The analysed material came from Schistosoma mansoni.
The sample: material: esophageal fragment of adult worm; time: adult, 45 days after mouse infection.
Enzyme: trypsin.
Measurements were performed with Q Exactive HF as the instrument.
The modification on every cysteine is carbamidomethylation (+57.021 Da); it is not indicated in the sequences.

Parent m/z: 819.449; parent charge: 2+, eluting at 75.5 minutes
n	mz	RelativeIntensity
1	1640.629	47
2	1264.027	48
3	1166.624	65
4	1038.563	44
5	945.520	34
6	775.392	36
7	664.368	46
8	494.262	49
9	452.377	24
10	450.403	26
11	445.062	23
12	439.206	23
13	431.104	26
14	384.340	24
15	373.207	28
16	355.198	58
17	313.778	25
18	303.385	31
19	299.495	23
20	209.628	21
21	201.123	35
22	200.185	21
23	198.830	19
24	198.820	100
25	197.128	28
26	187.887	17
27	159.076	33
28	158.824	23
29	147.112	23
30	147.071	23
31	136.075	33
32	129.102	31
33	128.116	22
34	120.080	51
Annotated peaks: 147.11 -> y1 | 494.26 -> y4 | 664.37 -> y6 | 1038.56 -> y9 | 1166.62 -> y10 | 159.08 -> b2 | 373.21 -> b4 | 129.10 -> y1-H2O | 355.20 -> b4-H2O | 120.08 -> Imm-F
Leading candidate: SALTVQFVQGIFAEK
Estimated probability: 0.99
PTMs: none | Calculated mass: 1636.8825 Da | Bond coverage: 7 of 14 | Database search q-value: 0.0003 | Protein's organism: Schistosoma mansoni | Measured neutral mass: 1636.883 Da